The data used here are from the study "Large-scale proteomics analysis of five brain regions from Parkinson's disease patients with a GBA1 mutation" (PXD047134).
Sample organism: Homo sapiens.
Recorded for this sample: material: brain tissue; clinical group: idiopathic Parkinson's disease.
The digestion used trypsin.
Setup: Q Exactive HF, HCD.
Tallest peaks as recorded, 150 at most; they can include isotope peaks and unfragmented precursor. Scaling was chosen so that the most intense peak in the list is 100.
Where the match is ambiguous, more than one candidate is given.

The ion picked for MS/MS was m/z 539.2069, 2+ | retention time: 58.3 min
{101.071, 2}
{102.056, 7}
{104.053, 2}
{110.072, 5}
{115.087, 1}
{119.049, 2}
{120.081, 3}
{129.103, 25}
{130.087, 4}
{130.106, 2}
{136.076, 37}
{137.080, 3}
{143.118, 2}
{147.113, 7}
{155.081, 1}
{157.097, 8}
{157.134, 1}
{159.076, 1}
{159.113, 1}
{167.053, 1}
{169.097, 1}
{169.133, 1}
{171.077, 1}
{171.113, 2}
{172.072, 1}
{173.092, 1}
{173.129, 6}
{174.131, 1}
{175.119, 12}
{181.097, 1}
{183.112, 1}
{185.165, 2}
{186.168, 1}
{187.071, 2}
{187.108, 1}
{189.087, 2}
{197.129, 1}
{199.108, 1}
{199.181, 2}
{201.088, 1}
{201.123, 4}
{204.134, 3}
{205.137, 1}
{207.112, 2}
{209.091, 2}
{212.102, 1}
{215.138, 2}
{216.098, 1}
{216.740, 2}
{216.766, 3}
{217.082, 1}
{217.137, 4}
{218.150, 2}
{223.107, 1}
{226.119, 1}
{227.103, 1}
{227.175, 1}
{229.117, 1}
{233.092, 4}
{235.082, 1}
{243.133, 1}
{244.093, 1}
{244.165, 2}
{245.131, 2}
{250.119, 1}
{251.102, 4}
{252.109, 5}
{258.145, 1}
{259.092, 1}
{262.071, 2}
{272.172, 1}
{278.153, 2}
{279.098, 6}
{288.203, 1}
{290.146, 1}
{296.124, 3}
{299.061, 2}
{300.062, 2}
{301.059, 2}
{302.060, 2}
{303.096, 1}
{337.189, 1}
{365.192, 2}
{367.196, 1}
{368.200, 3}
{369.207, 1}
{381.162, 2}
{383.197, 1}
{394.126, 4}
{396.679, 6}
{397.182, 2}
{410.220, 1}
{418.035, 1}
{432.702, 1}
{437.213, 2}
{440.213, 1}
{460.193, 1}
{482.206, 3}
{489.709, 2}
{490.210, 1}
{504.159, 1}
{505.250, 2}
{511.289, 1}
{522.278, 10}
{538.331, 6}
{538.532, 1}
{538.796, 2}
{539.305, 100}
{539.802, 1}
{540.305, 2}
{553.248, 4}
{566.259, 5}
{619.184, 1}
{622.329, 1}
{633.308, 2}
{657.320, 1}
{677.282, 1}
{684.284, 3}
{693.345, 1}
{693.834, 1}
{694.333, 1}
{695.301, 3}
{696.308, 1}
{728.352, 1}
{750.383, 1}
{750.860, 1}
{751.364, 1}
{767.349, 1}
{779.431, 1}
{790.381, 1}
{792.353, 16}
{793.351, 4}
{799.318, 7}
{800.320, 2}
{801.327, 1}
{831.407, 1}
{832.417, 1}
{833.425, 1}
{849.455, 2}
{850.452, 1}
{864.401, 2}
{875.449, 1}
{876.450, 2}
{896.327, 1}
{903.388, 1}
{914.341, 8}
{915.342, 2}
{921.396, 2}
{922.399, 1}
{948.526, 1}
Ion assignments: 147.11: y1, 278.15: y2, 381.16: y3, 482.21: y4, 553.25: y5, 684.28: y6, 799.32: y7, 914.34: y8, 279.10: b2, 394.13: b3, 129.10: y1-H2O, 130.09: y1-NH3, 233.09: y4-NH3^2, 896.33: y8-H2O, 251.10: a2, 104.05: imm. M, 136.08: imm. Y, 130.11: y1-H2O iso1, 137.08: imm. Y iso1, 800.32: y7 iso1, 801.33: y7 iso2, 915.34: y8 iso1
Top candidate: YDDMATCMK
Reliability: secure
Modified residues: none | Elemental formula: C43H68N10O16S3 | Calculated mass: 1076.3977 Da | Error: +1.4 ppm | Share of listed intensity explained: 27%